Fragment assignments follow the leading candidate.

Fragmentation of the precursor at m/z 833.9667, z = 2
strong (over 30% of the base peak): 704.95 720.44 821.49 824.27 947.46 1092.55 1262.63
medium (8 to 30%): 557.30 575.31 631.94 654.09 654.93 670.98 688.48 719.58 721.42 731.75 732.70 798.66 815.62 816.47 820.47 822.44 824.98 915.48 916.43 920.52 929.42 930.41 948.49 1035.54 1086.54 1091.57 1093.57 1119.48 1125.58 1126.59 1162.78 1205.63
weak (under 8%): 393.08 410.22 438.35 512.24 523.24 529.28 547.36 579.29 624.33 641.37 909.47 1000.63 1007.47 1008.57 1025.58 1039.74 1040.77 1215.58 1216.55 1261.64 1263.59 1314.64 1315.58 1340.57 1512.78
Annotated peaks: 438.35 -> y4; 547.36 -> a6; 557.30 -> b6-H2O; 575.31 -> b6; 631.94 -> y13++; 688.48 -> y14++; 720.44 -> y7; 721.42 -> y7 M+1; 821.49 -> y8; 822.44 -> y8 M+1; 824.98 -> precursor-H2O++; 920.52 -> y9; 929.42 -> b10-H2O; 930.41 -> b10-H2O M+1; 947.46 -> b10; 948.49 -> b10 M+1; 1035.54 -> y10; 1092.55 -> y11; 1093.57 -> y11 M+1; 1205.63 -> y12; 1262.63 -> y13; 1263.59 -> y13 M+1; 1512.78 -> b16
ID: GFSIGIGDVTPGQGLLK[+8.0142]
P(correct): 0.99
Other contenders: nothing close
Molecular formula: C69[13C]6H123N17[15N]2O23
Monoisotopic mass: 1665.9181 Da
Error: +0.4 ppm
Matched intensity: 54%
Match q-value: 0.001
Taxon: Homo sapiens

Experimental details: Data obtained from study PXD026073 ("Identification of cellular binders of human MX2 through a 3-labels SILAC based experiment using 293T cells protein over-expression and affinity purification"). This sample is of Homo sapiens origin. The digesting enzyme was trypsin. Spectra from LTQ Orbitrap Velos. The fragment scans are low resolution (about ±0.5 m/z).